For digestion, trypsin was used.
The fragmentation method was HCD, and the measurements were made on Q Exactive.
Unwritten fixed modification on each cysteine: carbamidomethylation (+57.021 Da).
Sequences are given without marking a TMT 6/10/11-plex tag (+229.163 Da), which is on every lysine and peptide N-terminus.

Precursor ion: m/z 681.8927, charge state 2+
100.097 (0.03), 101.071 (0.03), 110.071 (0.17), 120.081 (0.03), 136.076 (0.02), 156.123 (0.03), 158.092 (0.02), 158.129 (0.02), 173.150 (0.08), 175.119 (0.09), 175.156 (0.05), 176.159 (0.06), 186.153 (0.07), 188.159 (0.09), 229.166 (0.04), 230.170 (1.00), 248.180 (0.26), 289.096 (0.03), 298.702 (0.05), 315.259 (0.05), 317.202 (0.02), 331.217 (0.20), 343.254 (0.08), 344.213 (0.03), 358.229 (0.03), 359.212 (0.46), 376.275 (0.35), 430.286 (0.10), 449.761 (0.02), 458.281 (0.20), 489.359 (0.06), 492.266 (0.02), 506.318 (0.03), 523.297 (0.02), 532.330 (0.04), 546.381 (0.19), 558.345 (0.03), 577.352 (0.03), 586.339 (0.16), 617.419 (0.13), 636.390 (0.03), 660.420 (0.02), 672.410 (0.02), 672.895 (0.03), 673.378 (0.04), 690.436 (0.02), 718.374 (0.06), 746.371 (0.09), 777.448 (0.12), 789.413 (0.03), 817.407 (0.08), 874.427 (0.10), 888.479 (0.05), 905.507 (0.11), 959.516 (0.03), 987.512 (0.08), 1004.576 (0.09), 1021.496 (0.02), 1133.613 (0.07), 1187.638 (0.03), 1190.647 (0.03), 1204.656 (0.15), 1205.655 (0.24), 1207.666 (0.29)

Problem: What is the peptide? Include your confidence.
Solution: EVQCAGLK, 99%

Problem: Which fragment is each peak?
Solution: 376.275 y1; 489.359 y2; 546.381 y3; 617.419 y4; 777.448 y5; 905.507 y6; 1004.576 y7; 359.212 b1; 458.281 b2; 586.339 b3; 746.371 b4; 817.407 b5; 874.427 b6; 987.512 b7; 888.479 y6-NH3; 331.217 a1; 430.286 a2; 558.345 a3; 718.374 a4; 789.413 a5; 959.516 a7; 672.895 precursor-H2O^2; 673.378 precursor-NH3^2; 289.096 internal-QC; 101.071 immonium Q; 230.170 intact tag

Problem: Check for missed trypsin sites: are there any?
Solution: None were missed.

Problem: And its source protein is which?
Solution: Complement component C7 (c7b, I3K4P3), residues 453 to 460 (shared; other genes: 1).

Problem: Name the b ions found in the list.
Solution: b1, b2, b3, b4, b5, b6 and b7.